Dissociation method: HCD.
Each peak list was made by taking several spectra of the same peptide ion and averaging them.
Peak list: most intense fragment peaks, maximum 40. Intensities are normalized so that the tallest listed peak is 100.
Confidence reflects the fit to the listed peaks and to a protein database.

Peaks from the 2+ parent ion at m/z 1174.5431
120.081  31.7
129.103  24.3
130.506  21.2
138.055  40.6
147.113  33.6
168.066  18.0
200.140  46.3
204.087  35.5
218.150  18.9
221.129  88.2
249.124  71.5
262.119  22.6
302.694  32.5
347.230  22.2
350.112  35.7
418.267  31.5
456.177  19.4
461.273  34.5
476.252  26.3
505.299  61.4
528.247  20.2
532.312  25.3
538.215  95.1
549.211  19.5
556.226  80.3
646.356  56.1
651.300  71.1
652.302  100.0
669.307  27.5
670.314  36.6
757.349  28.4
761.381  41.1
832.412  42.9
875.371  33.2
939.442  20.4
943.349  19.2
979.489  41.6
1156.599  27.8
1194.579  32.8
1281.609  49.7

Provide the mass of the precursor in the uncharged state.
First m/z − 1.00728, then × 2: 2347.072 Da.

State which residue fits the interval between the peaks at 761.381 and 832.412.
Spacing 71.031 -> alanine (A), residue mass 71.037.

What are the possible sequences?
{"TFNLNSDFQSSQFADNANTVK": 0.99}

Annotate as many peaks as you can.
y(1) = 147.113; y(3) = 347.230; y(4) = 461.273; y(5) = 532.312; y(6) = 646.356; y(7) = 761.381; y(8) = 832.412; y(9) = 979.489; y(11) = 1194.579; y(12) = 1281.609; b(2) = 249.124; b(4) = 476.252; y(1)-H2O = 129.103; a(2) = 221.129; imm(F) = 120.081

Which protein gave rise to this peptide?
Fe(3+) dicitrate transport protein FecA (fecA, P13036), residues 681 to 701.

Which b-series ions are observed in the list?
b2 and b4.